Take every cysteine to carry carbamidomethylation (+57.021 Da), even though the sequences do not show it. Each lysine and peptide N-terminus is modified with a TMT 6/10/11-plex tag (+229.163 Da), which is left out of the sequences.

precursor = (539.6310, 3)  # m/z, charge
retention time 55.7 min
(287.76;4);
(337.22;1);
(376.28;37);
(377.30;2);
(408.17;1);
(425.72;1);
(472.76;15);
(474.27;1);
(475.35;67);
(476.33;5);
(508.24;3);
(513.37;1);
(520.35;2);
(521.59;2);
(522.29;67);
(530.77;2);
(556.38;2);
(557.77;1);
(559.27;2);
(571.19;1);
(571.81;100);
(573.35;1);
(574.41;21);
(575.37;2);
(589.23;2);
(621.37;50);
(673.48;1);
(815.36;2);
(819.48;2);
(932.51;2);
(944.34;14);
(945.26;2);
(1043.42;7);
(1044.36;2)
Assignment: DDEPEEVVVK, confident
Elemental formula: C65[13C]8H119N13[15N]2O25; Calculated monoisotopic mass: 1615.8711 Da; Backbone bonds with an ion: 5 of 9; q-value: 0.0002; Organism: Homo sapiens; Neutral mass: 1615.871 Da
Fragment matches:
b8^2+ 571.81
b7^2+ 522.29
y2 475.35
b9^2+ 621.37
y1 376.28
y3 574.41
b6^2+ 472.76
b6 944.34
b7 1043.42
y2 13C 476.33
y3^2+ 287.76
y1 13C 377.30
b6 13C 945.26
y3-H2O 556.38
y3 13C 575.37
b5 815.36
b7 13C 1044.36

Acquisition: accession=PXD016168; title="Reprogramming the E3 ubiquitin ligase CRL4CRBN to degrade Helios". Sampled organism(s): Homo sapiens. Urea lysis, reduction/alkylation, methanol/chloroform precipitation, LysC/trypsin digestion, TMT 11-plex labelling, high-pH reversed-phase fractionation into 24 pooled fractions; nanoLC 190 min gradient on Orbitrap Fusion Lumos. Conditions of this sample: run type: fraction series; strain: Jurkat; material: cells; health: T-cell acute lymphoblastic leukemia cell line; time: 4 hours; tmt channels: vehicle (DMSO) x3, ALV1 1 µM, ALV2 1 µM; fraction: 1. Enzyme used for proteolysis: trypsin. The mass spectrometer used was Orbitrap Fusion Lumos, with CID as the fragmentation method. Fragment m/z values are accurate only to about 0.5.